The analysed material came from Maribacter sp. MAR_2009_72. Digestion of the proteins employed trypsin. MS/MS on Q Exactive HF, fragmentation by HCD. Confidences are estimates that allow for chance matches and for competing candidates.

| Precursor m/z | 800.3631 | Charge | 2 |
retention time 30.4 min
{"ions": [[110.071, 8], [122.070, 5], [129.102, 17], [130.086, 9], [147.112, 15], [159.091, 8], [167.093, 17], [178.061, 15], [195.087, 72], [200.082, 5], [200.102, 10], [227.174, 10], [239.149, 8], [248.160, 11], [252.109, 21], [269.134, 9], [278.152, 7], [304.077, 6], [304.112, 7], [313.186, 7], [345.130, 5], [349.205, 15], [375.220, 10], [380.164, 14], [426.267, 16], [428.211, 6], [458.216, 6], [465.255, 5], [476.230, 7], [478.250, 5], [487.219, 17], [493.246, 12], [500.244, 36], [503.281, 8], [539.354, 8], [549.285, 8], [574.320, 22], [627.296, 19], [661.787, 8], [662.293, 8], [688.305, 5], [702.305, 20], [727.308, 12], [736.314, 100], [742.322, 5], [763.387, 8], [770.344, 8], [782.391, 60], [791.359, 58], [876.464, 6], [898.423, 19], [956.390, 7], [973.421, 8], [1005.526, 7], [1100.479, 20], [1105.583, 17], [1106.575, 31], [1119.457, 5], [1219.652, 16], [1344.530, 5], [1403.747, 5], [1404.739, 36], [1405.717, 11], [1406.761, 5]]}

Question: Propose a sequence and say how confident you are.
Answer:
* VREDSDRDYWMK | very high, 99%

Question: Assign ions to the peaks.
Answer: 129.10 is y1-H2O | 130.09 is y1-NH3 | 147.11 is y1 | 159.09 is imm W | 239.15 is b2-NH3 | 278.15 is y2 | 487.22 is b8²⁺ | 500.24 is b4 | 627.30 is y4 | 661.79 is b10²⁺ | 662.29 is b10²⁺ M+1 | 702.31 is b6 | 727.31 is b11²⁺ | 742.32 is y5 | 791.36 is precursor-H2O²⁺ | 898.42 is y6 | 956.39 is b8-NH3 | 973.42 is b8 | 1100.48 is y8 | 1119.46 is b9-NH3 | 1344.53 is y10
Probably co-isolated: GHGQITEINVAETTK/2 at m/z 799.41, with 195.09 is b2 | 248.16 is y2 | 252.11 is b3 | 349.21 is y3 | 380.16 is b4 | 478.25 is y4 | 549.29 is y5